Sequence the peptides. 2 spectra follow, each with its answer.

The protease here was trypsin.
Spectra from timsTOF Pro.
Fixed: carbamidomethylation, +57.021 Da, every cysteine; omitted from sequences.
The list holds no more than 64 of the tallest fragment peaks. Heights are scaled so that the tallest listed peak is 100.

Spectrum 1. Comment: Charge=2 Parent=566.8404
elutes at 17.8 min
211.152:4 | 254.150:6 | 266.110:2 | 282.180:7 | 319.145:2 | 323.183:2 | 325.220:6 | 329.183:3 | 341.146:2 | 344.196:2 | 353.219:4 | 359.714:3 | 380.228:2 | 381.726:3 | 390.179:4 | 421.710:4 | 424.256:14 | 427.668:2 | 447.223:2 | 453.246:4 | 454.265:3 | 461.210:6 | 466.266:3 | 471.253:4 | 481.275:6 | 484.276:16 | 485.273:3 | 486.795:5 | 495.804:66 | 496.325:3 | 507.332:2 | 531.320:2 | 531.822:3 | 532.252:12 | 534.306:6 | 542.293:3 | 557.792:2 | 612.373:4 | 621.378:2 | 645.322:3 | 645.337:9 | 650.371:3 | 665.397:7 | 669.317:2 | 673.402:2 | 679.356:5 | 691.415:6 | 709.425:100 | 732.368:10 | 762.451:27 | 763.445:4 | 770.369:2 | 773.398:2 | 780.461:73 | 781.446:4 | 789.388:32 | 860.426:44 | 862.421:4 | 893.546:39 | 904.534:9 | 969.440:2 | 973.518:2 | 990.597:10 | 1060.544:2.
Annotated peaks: y5 = 484.276; y6 = 612.373; y7 = 709.425; y8 = 780.461; y9 = 893.546; y10 = 990.597; y10^2 = 495.804; y11^2 = 531.320; b4 = 353.219; b5 = 424.256; b10 = 904.534; y5-H2O = 466.266; y7-H2O = 691.415; y8-H2O = 762.451; y8-H2O^2 = 381.726; y10-H2O^2 = 486.795; int(APL) = 282.180; int(PKPG) = 380.228; int(PKPGT) = 481.275; int(PLAPK) = 507.332
Putative peptide: AAPLAPKPGTPL, probability 99%
Backbone bonds with an ion: 8 of 11
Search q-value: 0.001
Peptide ends: one end was not made by the enzyme
Stretches of unproven order: P8-T10, P11-L12

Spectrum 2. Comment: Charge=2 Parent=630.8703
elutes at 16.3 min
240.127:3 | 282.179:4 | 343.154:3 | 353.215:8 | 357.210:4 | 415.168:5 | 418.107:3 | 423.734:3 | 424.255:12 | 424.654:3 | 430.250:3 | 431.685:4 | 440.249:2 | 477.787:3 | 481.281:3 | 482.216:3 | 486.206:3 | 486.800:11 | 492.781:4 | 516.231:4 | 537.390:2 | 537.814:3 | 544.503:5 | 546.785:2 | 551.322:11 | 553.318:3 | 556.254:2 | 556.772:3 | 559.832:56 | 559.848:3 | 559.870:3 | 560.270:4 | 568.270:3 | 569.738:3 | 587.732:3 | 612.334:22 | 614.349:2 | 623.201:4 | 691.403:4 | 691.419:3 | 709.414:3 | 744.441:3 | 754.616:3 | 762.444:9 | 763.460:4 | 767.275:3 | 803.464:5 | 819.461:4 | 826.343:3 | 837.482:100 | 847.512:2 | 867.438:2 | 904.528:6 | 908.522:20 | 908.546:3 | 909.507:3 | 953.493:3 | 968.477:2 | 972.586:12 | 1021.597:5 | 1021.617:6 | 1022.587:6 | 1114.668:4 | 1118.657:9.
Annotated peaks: y3 = 357.210; y6 = 612.334; y8 = 837.482; y9 = 908.522; y10 = 1021.597; y11 = 1118.657; y11^2 = 559.832; b4 = 353.215; b5 = 424.255; b9 = 803.464; b10 = 904.528; b12 = 1114.668; y4-H2O = 440.249; y8-H2O = 819.461; y11-NH3^2 = 551.322; b11-NH3^2 = 492.781; int(APL) = 282.179
Putative peptide: AAPLAPKPGTPLQ, probability 99%
Backbone bonds with an ion: 8 of 12
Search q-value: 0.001
Peptide ends: one end was not made by the enzyme
Stretches of unproven order: P6-K7, P8-G9, P11-L12